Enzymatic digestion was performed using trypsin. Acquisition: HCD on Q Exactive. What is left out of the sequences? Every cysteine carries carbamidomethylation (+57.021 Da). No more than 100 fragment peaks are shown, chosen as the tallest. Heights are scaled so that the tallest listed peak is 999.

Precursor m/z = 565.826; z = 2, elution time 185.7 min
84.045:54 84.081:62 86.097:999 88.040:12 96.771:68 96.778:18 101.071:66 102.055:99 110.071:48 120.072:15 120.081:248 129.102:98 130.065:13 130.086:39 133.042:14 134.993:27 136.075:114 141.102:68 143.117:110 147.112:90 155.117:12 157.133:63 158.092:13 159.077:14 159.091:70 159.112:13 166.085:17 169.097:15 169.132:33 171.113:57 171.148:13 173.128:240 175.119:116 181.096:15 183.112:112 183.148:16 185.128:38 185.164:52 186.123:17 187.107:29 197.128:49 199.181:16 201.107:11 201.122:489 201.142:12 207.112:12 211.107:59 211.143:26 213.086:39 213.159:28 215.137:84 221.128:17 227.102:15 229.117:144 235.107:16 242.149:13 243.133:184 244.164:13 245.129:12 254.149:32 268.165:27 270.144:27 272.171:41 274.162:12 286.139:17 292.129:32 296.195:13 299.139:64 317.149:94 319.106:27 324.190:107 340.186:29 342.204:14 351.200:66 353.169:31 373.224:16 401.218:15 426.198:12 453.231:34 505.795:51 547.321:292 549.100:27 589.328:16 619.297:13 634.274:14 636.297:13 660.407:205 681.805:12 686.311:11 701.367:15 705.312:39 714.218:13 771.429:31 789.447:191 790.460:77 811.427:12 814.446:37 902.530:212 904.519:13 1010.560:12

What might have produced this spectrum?
EVLELPVGFK 99%

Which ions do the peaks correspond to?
{"84.05": "E-H2O immonium", "84.08": "K-NH3 immonium", "86.10": "L/I immonium", "102.06": "a1", "120.08": "F immonium", "129.10": "y1-H2O", "130.09": "y1-NH3", "147.11": "y1", "169.13": "internal-PV-CO", "183.15": "internal-LP-CO", "185.16": "internal-VL-CO", "197.13": "internal-PV", "201.12": "a2", "211.11": "b2-H2O", "211.14": "internal-LP", "213.16": "internal-VL", "215.14": "internal-LE-CO", "229.12": "b2", "243.13": "internal-LE", "254.15": "internal-PVG", "274.16": "y5 2+", "324.19": "b3-H2O", "340.19": "internal-ELP", "342.20": "b3", "351.20": "y3", "401.22": "internal-PVGF", "453.23": "b4-H2O", "547.32": "y5", "660.41": "y6", "771.43": "y7-H2O", "789.45": "y7", "902.53": "y8"}

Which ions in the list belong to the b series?
b2 and b3.